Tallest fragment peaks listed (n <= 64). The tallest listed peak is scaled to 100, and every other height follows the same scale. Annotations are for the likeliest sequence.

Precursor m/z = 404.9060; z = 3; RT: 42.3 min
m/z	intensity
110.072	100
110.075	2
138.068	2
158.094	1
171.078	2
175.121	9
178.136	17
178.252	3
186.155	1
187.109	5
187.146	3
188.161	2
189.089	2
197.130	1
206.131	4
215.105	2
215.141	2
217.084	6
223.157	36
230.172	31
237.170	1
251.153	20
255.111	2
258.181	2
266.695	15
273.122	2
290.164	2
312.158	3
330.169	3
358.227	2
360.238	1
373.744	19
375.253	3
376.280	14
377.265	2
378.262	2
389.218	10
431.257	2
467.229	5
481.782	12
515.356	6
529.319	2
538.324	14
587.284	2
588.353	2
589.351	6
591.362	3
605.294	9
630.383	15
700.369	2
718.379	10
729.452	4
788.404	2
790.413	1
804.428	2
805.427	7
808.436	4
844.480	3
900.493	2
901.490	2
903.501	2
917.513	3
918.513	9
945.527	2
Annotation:
376.280: y1 +K(tmt)
266.695: y2 2+ +R
373.744: y4 2+ +VD
431.257: y5 2+ +D
481.782: y6 2+ +T
538.324: y7 2+ +L
251.153: b2 +HL
467.229: b4 +TD
515.356: y2-NH3
258.181: y2-NH3 2+
630.383: y3-NH3
729.452: y4-NH3
844.480: y5-NH3
945.527: y6-NH3
529.319: y7-H2O 2+
223.157: a2
187.109: int. DV-CO
187.146: int. LT-CO
189.089: int. TD-CO
197.130: int. LT-H2O
215.105: int. DV
215.141: int. LT
217.084: int. TD
312.158: int. LTD-H2O
330.169: int. LTD
110.072: imm(H)
230.172: tag ion
Candidate sequences:
1) HLTDVDRK(tmt) (0.99)
Molecular formula: C49[13C]4H90N15[15N]O16 | Calculated monoisotopic mass: 1211.6825 Da | Error: +11.2 ppm | Explained intensity: 70% | Cleavages seen: 6 of 7 | Stretches of unproven order: V5-D6

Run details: The sample was taken from Desulfitobacterium hafniense DCB-2. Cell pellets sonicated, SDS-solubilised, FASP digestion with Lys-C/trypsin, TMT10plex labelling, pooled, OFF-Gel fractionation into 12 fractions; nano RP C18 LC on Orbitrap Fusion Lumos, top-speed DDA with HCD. Digestion protease: trypsin. Measured on Orbitrap Fusion Lumos (HCD).